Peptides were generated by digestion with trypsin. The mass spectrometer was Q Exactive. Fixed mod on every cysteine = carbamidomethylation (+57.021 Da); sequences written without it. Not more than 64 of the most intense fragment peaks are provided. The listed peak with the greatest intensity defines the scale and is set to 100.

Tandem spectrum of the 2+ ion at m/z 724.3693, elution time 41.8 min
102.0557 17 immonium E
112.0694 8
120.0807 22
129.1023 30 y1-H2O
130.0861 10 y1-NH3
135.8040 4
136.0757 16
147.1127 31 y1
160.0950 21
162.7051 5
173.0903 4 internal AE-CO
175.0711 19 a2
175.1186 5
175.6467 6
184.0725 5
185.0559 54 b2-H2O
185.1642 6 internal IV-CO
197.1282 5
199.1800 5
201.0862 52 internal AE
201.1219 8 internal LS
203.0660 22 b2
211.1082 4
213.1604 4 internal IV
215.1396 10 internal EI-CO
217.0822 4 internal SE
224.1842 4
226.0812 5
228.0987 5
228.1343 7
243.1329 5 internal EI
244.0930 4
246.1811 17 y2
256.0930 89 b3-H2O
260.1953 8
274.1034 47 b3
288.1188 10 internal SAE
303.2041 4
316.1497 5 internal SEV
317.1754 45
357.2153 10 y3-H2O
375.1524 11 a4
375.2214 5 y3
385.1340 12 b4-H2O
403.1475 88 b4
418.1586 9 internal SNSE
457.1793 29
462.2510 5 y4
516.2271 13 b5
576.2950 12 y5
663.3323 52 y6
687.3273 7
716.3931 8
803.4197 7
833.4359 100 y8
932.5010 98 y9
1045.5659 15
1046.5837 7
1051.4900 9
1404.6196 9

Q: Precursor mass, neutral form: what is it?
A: The neutral mass is 1446.724 Da, from (m/z − 1.00728) × 2.

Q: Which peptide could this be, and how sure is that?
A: DSAEIVGLSNSEVK
Reliability: 0.99
Lower-ranked matches: n/a

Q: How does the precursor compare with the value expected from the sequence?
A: Error in ppm: +2.7 (calculated m/z 724.3674).

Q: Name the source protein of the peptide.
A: DUF5058 domain-containing protein (TPE_0676, S5ZKT9, Treponema pedis), residues 37 to 50.

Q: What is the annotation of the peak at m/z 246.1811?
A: Ion: y2. m/z: 246.1811. Corresponds to the last 2 residues (VK), charge 1+.

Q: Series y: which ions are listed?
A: y1, y2, y3, y4, y5, y6, y8 and y9.